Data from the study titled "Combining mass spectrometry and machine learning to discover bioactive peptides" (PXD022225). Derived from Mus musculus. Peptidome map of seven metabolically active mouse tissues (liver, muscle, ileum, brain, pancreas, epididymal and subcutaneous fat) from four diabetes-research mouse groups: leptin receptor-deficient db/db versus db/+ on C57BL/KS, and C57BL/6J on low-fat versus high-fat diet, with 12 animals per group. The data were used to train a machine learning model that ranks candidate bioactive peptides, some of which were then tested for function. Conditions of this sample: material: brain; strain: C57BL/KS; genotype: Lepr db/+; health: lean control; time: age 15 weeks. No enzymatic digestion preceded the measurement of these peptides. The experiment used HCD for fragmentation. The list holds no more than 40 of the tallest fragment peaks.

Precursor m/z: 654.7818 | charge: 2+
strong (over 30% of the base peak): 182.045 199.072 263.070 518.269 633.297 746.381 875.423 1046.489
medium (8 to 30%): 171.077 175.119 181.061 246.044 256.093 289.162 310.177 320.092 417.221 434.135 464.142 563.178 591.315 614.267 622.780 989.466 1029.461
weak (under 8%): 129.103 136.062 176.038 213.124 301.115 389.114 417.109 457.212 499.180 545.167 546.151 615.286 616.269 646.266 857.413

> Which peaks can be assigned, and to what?
175.119 = y1 +R; 289.162 = y2 +N; 417.221 = y3 +Q; 518.269 = y4 +T; 633.297 = y5 +D; 746.381 = y6 +I; 875.423 = y7 +E; 989.466 = y8 +N; 1046.489 = y9 +G; 263.070 = b2 +DM(+15.99); 320.092 = b3 +G; 434.135 = b4 +N; 563.178 = b5 +E; 615.286 = y5-H2O; 616.269 = y5-NH3; 857.413 = y7-H2O; 1029.461 = y9-NH3; 199.072 = b2-CH4SO; 256.093 = b3-CH4SO; 417.109 = b4-NH3; 499.180 = b5-CH4SO; 545.167 = b5-H2O; 546.151 = b5-NH3; 622.780 = precursor-CH4SO++; 646.266 = precursor-NH3++; 301.115 = int. GNE

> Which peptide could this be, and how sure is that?
DM(+15.99)GNEIDTQNR
Certainty: 0.99

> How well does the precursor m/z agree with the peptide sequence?
Since the calculated m/z is 654.7779, the error works out to +6.0 ppm.

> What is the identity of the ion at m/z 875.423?
m/z 875.423: y7, the last 7 residues (EIDTQNR), charge 1+.

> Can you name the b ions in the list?
b2, b3, b4 and b5.

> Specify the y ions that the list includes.
y1, y2, y3, y4, y5, y6, y7, y8 and y9.